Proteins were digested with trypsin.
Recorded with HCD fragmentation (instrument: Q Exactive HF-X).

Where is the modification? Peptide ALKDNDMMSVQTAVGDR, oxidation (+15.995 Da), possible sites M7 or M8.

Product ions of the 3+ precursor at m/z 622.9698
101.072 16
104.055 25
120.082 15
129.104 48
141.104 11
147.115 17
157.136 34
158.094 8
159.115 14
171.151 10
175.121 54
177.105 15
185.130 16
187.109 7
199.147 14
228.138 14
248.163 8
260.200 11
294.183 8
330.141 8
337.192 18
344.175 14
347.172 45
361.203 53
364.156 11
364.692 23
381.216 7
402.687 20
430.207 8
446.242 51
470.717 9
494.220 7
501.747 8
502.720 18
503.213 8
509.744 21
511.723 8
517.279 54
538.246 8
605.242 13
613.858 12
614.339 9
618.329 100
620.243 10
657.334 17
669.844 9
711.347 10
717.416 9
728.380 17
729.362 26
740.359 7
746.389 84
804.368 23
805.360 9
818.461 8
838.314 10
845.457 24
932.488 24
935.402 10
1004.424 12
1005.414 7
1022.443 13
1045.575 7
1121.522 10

The evidence from b7(2+) at 402.687 and b7 at 804.368 fits M7 and not M8. The peptide is ALKDNDM[Oxidation]MSVQTAVGDR, with the modification on M7.

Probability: 0.99
Assignments:
175.12 → y1
347.17 → y3
446.24 → y4
517.28 → y5
618.33 → y6
746.39 → y7
845.46 → y8
932.49 → y9
185.13 → b2
657.33 → b6
804.37 → b7
402.69 → b7(2+)
935.40 → b8
1022.44 → b9
511.72 → b9(2+)
1121.52 → b10
158.09 → y1-17
330.14 → y3-17
728.38 → y7-18
729.36 → y7-17
364.69 → y7-18(2+)
1004.42 → b9-18
1005.41 → b9-17
502.72 → b9-18(2+)
503.21 → b9-17(2+)
157.14 → a2
159.12 → internal SV-28
187.11 → internal SV
228.14 → internal VQ
101.07 → immonium Q
104.06 → immonium M